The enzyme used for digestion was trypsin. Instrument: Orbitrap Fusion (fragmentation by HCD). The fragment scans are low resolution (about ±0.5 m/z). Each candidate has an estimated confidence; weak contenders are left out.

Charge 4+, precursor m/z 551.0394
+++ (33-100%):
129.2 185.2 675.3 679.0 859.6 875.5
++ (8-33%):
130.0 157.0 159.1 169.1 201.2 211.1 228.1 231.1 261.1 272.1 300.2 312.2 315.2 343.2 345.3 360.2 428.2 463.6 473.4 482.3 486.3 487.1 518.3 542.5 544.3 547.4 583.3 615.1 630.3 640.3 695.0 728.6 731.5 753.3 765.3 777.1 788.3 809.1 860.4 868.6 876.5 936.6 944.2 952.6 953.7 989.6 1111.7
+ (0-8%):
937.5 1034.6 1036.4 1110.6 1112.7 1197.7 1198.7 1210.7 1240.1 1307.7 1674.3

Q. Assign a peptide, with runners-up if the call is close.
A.
1. IAIWTTEFENKDAVTHIGR, 99%

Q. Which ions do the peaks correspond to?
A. y3 345.3, y4 482.3, y5 583.3, y7 753.3, y8 868.6, y10 1110.6, y14^2 809.1, y15^2 859.6, y16^2 952.6, b2 185.2, b15^2 860.4, y18-NH3^2 1036.4, a2 or y1-H2O 157.0, imm. W 159.1

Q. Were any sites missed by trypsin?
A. The number of missed sites is 1: after K11.

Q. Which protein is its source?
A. Eukaryotic translation initiation factor 4E (eif4e, P48597), residues 159 to 177; the same sequence is also encoded elsewhere (other genes: 1).

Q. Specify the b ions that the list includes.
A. b2 and b15.